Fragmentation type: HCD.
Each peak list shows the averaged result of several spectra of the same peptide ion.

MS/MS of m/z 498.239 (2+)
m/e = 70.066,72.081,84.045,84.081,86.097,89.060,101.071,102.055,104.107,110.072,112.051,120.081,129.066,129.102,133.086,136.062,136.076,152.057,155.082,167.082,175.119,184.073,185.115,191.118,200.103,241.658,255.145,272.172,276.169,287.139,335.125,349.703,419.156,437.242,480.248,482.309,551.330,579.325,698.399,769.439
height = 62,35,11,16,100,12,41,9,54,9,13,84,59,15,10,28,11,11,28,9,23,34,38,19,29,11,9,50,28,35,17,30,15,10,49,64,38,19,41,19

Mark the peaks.
175.119,y1 +R
272.172,y2 +P
482.309,y4 +PI
241.658,y4++
129.066,b2 +GA
200.103,b3 +A
255.145,y2-NH3
551.330,y5-H3PO4
276.169,y5-H3PO4++
698.399,y6-H3PO4
349.703,y6-H3PO4++
769.439,y7-H3PO4
101.071,a2
70.066,immonium P
86.097,immonium L/I
120.081,immonium F

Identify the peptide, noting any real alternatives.
GAAFS(ph)PIPR (very strong, 99%)

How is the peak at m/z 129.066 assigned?
m/z 129.066 is assigned as b2, that is, the first 2 residues (GA), charge 1+.